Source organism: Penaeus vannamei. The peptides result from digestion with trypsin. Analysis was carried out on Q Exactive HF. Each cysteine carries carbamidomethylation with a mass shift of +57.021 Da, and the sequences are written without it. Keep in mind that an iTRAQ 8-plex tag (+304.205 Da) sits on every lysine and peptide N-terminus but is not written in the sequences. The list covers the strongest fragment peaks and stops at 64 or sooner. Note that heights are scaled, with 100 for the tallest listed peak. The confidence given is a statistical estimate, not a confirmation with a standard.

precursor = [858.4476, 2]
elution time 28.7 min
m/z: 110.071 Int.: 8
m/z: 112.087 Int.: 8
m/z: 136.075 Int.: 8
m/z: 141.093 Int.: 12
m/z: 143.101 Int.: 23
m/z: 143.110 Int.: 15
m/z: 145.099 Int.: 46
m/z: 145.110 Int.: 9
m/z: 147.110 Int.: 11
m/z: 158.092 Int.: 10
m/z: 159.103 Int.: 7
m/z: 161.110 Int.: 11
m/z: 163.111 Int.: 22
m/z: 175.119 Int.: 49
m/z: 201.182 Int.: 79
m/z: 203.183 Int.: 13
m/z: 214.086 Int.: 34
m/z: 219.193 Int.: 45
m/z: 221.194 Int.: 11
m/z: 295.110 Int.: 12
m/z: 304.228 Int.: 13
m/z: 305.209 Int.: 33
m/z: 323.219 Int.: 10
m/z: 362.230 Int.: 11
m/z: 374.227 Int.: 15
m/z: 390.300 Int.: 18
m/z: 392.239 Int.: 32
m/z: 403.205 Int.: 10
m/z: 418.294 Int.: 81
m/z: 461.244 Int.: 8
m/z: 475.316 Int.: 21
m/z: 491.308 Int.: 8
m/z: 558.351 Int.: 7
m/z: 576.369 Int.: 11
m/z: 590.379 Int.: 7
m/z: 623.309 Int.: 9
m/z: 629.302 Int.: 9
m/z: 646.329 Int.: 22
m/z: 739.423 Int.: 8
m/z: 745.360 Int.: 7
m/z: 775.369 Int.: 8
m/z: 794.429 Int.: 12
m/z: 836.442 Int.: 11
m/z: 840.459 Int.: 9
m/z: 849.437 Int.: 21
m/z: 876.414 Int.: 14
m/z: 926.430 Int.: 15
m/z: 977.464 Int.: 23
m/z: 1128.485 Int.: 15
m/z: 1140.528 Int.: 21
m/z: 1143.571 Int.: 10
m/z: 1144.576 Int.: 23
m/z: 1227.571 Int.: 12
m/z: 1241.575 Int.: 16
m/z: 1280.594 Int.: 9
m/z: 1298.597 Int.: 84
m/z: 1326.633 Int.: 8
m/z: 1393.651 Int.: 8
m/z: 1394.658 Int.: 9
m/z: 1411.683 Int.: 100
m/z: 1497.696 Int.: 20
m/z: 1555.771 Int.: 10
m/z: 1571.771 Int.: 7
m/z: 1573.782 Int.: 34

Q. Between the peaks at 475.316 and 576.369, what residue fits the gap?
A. The peaks are 101.053 apart, matching threonine (T) with residue mass 101.048.

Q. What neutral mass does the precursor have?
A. Taking the proton mass 1.00728 off the m/z and then multiplying by 2 gives 1714.881 Da.

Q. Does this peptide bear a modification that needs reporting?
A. No, nothing to report.

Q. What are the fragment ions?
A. 175.119 y1, 461.244 y4, 646.329 y6, 775.369 y7, 876.414 y8, 977.464 y9, 1140.528 y10, 1241.575 y11, 1298.597 y12, 418.294 b1, 475.316 b2, 576.369 b3, 739.423 b4, 158.092 y1-NH3, 629.302 y6-NH3, 1280.594 y12-H2O, 558.351 b3-H2O, 390.300 a1, 849.437 parent-H2O++, 112.087 immonium R-NH3, 136.075 immonium Y

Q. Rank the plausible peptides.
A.
1. LGTYTTENASQAR, almost certain, 99%